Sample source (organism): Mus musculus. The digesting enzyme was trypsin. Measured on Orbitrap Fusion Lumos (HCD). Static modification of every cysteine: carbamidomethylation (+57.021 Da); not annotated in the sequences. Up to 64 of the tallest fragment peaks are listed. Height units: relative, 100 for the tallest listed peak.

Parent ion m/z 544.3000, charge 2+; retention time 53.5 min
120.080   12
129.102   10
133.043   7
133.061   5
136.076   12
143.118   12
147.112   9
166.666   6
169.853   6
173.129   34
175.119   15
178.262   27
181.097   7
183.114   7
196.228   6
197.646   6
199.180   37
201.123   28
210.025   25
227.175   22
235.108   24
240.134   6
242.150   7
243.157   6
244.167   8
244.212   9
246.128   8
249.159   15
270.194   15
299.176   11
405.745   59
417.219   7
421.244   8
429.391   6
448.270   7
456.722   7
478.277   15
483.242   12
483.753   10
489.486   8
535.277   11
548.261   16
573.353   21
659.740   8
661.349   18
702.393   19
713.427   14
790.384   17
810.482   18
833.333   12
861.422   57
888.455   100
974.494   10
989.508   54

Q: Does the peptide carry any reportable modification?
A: Negative.

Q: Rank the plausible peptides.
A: LLAELMQNR [99%]

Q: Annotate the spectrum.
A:
y1	175.119
a2	199.180
b2	227.175
y3	417.219
y4	548.261
y5	661.349
y6	790.384
y7	861.422
y8	974.494
Probably co-isolated: VTGEEWLVR, charge 2, m/z 544.79; its peaks: b2 201.123, y4 573.353, y5 702.393, y7 888.455, y8 989.508